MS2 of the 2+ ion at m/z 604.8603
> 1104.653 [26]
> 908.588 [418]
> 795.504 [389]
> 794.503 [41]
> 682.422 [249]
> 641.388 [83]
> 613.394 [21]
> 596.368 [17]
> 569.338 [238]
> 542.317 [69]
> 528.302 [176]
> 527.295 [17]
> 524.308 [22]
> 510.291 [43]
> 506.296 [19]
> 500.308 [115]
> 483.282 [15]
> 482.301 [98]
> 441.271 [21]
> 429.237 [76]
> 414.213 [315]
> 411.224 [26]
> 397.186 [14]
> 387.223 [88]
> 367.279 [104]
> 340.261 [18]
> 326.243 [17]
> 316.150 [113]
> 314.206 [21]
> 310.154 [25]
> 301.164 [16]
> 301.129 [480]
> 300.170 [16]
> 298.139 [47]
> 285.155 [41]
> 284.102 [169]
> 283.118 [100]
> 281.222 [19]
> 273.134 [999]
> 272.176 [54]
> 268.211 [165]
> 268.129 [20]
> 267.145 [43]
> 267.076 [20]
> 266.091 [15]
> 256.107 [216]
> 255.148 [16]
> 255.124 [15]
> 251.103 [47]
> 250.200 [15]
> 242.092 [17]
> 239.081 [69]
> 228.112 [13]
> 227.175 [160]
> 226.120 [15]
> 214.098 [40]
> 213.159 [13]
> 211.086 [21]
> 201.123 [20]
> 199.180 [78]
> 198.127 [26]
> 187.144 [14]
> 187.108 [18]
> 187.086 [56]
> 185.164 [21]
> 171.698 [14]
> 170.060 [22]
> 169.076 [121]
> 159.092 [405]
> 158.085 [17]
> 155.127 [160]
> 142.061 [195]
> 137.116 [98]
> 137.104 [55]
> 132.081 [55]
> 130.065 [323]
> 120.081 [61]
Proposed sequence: NWLLLSDVLK(+8.01) 99%
PTMs: a heavy SILAC label on K10; Molecular formula: C51[13C]6H93N11[15N]2O15; Theoretical neutral mass: 1207.7056 Da; Mass error: +0.4 ppm; Explained intensity: 67%; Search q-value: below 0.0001; Organism: Homo sapiens; Precursor neutral mass: 1207.706 Da; Order not fixed by the main ion series: N1-W2
Fragment annotation:
137.116 y1-H2O
155.127 y1
159.092 immonium W
185.164 internal VL-CO
199.180 internal LL-CO
201.123 internal LS
213.159 internal VL
227.175 internal LL
250.200 y2-H2O
268.211 y2
272.176 internal WL-CO
273.134 a2
283.118 b2-H2O
284.102 b2-NH3
298.139 internal LSD-H2O
300.170 internal WL
301.129 b2
314.206 internal LLS
316.150 internal LSD
340.261 internal LLL
367.279 y3
397.186 b3-NH3
414.213 b3
429.237 internal LLSD
482.301 y4
527.295 b4
569.338 y5
682.422 y6
795.504 y7
908.588 y8

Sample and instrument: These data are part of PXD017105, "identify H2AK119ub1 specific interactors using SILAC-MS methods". The sample derives from Homo sapiens. Experimental condition: strain: HEK293T; material: nuclear extract pull-down; extract: mononucleosome pull-down, in-gel digest; bait: H2AK119ub1 mononucleosome and unmodified H2A mononucleosome mixed. Digestion protease: trypsin. Mass spectrometer Q Exactive, fragmentation HCD.